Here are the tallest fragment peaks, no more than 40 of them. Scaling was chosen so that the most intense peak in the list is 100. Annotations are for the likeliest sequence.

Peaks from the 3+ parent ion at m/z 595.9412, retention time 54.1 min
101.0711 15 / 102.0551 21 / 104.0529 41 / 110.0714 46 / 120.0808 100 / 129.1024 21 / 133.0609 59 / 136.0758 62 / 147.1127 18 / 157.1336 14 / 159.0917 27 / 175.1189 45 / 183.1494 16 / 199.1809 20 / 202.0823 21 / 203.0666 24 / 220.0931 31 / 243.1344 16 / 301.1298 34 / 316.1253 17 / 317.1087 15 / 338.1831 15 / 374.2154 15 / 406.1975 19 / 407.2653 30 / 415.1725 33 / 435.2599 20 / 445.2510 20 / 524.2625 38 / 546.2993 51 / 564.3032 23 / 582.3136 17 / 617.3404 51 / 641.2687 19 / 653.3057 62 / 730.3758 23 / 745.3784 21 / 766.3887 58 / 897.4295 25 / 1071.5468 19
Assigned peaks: 175.1189 is y1 +R, 338.1831 is y2 +Y, 524.2625 is y3 +W, 653.3057 is y4 +E, 766.3887 is y5 +L, 897.4295 is y6 +M, 301.1298 is b2 +YH, 415.1725 is b3 +N, 641.2687 is b5 +PE, 243.1344 is LE internal, 102.0551 is E immonium, 104.0529 is M immonium, 110.0714 is H immonium, 120.0808 is F immonium, 136.0758 is Y immonium, 159.0917 is W immonium
Proposed peptides:
* YHNPEFTMLEWYR - near certain
Calculated mass: 1784.7981 Da
Error: +2.1 ppm
Matched intensity: 53%
Cleavages seen: 9 of 12
Measured neutral mass: 1784.802 Da
Order not shown by the fragments: Y1-H2, P4-E5, F6-T7

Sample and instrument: Digestion enzyme: trypsin. Fragmented using HCD.